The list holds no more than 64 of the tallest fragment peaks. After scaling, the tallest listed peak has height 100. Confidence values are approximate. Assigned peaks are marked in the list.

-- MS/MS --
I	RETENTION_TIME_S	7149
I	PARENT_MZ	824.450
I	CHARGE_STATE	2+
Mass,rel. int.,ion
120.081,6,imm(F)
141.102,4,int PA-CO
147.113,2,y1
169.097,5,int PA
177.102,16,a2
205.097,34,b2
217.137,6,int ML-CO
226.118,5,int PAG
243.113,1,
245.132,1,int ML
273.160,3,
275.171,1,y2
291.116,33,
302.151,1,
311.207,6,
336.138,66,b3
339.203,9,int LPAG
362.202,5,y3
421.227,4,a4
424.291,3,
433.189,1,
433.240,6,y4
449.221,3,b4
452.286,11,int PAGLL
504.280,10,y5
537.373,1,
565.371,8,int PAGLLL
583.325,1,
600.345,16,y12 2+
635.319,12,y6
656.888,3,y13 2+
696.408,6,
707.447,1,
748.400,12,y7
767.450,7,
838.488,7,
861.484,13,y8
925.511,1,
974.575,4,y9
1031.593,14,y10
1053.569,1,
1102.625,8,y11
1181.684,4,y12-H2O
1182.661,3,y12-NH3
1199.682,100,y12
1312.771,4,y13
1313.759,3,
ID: GFMLPAGLLLMAASQK
Estimated confidence: near certain, 99%
Could also be: none
Intensity explained: 84%
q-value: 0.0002
Observed mass: 1646.885 Da

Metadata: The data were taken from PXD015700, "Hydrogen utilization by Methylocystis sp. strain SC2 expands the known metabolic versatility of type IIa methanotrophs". The sample originates from Methylocystis hydrogenophila. Conditions of this sample: strain: SC2; material: cells. Enzyme used for proteolysis: trypsin. Instrument used: Q Exactive.